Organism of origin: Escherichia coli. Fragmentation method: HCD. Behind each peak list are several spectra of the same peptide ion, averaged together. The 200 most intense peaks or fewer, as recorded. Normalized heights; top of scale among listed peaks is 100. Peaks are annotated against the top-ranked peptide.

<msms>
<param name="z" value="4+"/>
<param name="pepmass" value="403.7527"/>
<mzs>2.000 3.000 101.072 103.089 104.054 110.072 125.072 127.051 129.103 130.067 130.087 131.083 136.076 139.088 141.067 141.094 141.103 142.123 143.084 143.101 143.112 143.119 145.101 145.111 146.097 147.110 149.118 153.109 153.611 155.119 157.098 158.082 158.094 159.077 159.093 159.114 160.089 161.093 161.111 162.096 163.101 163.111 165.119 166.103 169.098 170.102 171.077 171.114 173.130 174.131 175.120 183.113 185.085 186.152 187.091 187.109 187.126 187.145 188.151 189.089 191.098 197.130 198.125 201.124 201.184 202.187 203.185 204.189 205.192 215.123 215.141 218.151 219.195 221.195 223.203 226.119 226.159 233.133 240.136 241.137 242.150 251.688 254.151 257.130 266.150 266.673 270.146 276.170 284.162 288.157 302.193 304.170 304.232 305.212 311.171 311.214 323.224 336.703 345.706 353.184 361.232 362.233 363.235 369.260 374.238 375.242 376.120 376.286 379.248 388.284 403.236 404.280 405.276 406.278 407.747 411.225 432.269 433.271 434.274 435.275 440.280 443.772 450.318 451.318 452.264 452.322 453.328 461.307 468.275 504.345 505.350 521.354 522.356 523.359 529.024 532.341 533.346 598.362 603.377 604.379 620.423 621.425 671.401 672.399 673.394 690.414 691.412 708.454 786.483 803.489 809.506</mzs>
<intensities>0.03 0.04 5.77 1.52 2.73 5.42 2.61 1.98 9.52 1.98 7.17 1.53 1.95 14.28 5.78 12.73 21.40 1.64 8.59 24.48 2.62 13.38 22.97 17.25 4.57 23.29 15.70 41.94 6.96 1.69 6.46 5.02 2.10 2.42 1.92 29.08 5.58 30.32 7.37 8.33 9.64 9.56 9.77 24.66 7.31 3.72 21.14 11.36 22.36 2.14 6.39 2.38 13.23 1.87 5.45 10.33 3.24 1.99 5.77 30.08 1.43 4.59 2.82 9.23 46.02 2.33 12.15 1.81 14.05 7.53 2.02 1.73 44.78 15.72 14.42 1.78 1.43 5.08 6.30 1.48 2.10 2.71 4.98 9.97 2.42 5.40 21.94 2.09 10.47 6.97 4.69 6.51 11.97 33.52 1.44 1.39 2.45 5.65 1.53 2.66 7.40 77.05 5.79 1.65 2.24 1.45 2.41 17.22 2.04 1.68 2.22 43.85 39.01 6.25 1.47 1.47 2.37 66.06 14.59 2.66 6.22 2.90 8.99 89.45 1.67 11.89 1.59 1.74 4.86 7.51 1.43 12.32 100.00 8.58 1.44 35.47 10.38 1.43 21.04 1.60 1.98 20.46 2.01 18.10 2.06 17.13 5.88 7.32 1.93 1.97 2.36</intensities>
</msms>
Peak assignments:
int AVA	242.150
int TSV-18	270.146
int TSV	288.157
whole tag	305.212
y3^2+	311.214
b1	362.233
b1 isotope	363.235
b2	433.271
b2 isotope	434.274
b2 2nd isotope	435.275
y1	451.318
y1 isotope	452.322
y1 2nd isotope	453.328
a3	504.345
a3 isotope	505.350
y2	522.356
y2 isotope	523.359
b3	532.341
b3 isotope	533.346
b4	603.377
b4 isotope	604.379
y3	621.425
b5-18	672.399
b5-18 isotope	673.394
b5	690.414
b5 isotope	691.412
y4	708.454
b6	803.489
y5	809.506
Proposed peptides:
1. [iTRAQ8plex]-GAVASLTSVAK[iTRAQ8plex] (near certain, 99%)
PTMs: an iTRAQ 8-plex tag on the N-terminus and an iTRAQ 8-plex tag on K11 | Molecular formula: C57[13C]14H126N18[15N]2O21 | Monoisotopic mass: 1610.9817 Da | Explained intensity: 37% | Bond coverage: 10 of 10